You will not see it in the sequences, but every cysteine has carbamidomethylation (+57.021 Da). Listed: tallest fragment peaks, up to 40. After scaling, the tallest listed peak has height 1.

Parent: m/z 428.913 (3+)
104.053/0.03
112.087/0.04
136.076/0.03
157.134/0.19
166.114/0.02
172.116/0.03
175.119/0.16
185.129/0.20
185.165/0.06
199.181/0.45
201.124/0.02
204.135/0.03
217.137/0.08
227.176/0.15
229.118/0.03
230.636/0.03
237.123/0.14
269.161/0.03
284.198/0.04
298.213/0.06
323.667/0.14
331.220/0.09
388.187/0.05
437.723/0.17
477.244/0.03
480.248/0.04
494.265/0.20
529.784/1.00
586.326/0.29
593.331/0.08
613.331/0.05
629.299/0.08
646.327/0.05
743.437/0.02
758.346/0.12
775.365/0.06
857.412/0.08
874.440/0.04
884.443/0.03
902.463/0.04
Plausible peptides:
* LLALVEGEERR (0.99)
Modifications: none | Formula: C55H97N17O18 | Share of listed intensity explained: 84% | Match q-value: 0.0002 | Measured neutral mass: 1283.717 Da
Fragment ions: 112.09 (imm(R-NH3)), 157.13 (int. LA-CO), 166.11 (y2++), 175.12 (y1), 185.13 (int. LA), 199.18 (a2), 201.12 (int. VE-CO), 227.18 (b2), 229.12 (int. VE), 230.64 (y3++), 284.20 (int. ALV), 298.21 (b3), 323.67 (y5++), 331.22 (y2), 388.19 (y6++), 437.72 (y7++), 494.27 (y8++), 529.78 (y9++), 586.33 (y10++), 629.30 (y5-NH3), 646.33 (y5), 758.35 (y6-NH3), 775.37 (y6), 857.41 (y7-NH3), 874.44 (y7)

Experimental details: The digesting enzyme was trypsin. Instrument and fragmentation method: Q Exactive, HCD.